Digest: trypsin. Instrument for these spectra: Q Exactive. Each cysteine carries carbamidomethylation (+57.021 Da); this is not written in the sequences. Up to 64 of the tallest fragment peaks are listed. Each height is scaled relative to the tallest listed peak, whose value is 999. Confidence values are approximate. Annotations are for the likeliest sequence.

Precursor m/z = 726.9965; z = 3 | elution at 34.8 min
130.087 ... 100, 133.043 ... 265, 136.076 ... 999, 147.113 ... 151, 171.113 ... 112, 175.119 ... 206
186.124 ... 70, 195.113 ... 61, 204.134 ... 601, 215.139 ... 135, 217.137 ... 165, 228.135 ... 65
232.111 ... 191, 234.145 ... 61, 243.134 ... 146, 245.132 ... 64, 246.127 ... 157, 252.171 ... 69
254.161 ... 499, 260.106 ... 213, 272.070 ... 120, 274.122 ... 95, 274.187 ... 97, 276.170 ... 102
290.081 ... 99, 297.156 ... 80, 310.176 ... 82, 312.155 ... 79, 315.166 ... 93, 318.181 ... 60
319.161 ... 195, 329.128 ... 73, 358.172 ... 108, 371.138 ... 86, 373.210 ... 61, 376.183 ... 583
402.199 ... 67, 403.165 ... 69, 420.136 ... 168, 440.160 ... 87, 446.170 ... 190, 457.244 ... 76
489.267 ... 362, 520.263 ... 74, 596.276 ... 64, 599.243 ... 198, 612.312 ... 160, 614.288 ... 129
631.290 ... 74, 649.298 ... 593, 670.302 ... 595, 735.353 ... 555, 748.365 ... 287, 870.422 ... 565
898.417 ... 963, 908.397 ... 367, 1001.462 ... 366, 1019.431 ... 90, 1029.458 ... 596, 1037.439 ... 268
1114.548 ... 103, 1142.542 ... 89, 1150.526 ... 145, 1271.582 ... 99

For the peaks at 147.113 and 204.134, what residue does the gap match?
Gap: 57.021 | Match: glycine (G) | Residue mass: 57.021

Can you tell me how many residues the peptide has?
It contains 19 residues.

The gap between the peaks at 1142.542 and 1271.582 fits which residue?
A residue mass of 129.043, that of glutamate (E), matches the observed gap of 129.040.

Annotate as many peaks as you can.
y1 at 147.113; y2 at 204.134; y3 at 319.161; y4 at 376.183; y5 at 489.267; y6 at 649.298; y7 at 748.365; y8 at 908.397; y9 at 1037.439; y10 at 1150.526; b2 at 254.161; b4 at 520.263; b7 at 735.353; b8 at 898.417; b9 at 1029.458; b10 at 1142.542; b11 at 1271.582; y1-NH3 at 130.087; y2-H2O at 186.124; y4-H2O at 358.172; y9-H2O at 1019.431; b3-H2O at 373.210; a8 at 870.422; a9 at 1001.462; a10 at 1114.548; internal LG at 171.113; internal LE-CO at 215.139; internal ML-CO at 217.137; internal CV-CO at 232.111; internal LE at 243.134; internal ML at 245.132; internal CL-CO at 246.127; internal CV at 260.106; internal EC-H2O at 272.070; internal CL at 274.122; internal EC at 290.081; internal LEC at 403.165; internal CVC at 420.136; internal CLGN(+0.98) at 446.170; imm(C(cam)) at 133.043; imm(Y) at 136.076

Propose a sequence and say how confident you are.
RPHETGGYMLECVCLGN(+0.98)GK
P(correct): 99%

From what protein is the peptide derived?
Fibronectin (FN1, Q28377), residues 156 to 174.

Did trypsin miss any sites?
Count: 0.

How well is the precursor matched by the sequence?
We calculate m/z 726.9958, so the error is +0.9 ppm.

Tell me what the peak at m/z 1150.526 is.
The peak at m/z 1150.526 is y10: the last 10 residues (LECVCLGNGK), charge 1+.